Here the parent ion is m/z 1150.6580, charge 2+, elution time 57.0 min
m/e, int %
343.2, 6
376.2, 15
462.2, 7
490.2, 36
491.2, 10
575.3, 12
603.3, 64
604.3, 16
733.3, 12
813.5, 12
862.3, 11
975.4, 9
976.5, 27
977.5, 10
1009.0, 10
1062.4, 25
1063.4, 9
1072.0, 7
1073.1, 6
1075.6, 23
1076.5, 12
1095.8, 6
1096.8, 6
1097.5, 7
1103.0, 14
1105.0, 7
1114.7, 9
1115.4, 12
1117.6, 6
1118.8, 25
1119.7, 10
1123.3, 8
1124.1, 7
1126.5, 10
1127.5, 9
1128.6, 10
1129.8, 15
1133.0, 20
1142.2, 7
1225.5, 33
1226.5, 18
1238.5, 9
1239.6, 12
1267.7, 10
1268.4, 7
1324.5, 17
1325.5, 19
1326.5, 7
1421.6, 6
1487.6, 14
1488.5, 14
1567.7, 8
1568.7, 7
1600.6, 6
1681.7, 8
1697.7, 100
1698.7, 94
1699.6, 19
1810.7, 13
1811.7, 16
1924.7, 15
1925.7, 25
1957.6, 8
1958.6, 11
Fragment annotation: b1 (343.2), y1 (376.2), a2 (462.2), b2 (490.2), y2 (491.2), a3 (575.3), b3 (603.3), b3 iso1 (604.3), y4 (733.3), b5 (813.5), y5 (862.3), y6 (975.4), b6 (976.5), b6 iso1 (977.5), y7 (1062.4), y7 iso1 (1063.4), b7 (1075.6), b7 iso1 (1076.5), y8 (1225.5), y8 iso1 (1226.5), b8 (1238.5), y9 (1324.5), b9 (1325.5), b9 iso1 (1326.5), b10-NH3 (1421.6), y10 (1487.6), y10 iso1 (1488.5), b11 (1567.7), b11 iso1 (1568.7), y11 (1600.6), b12 (1681.7), y12 (1697.7), y12 iso1 (1698.7), y13 (1810.7), y13 iso1 (1811.7), b14 (1924.7)
Proposed peptide: [TMT6plex]-LFLPLYVYSLENQDK[TMT6plex] - very strong, 99%
Modifications: a TMT 6/10/11-plex tag on the N-terminus and a TMT 6/10/11-plex tag on K15 | Molecular formula: C104[13C]8H172N20[15N]2O29 | Mass error: +6.3 ppm | Cleavages seen: 14 of 14 | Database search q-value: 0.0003 | Protein match: Protein CLEC16A (CLEC16A, Q2KHT3) | Location: 287-301 | Residues whose order the peaks leave open: none

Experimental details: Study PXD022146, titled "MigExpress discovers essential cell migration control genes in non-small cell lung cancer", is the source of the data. Sample source (organism): Homo sapiens. Urea lysis, in-solution tryptic digestion, SepPAK cleanup, TMT10plex labelling, trimodal mixed-mode fractionation into 32 fractions; DDA multi-notch MS3 on Orbitrap Fusion Lumos, 1 h gradient per fraction. Sample details: material: cultured cells (cell lysate); medium: RPMI with 10% FBS. enzyme=trypsin. Run on Orbitrap Fusion Lumos, fragmented with CID. MS2 resolution: low (0.5 m/z tolerance).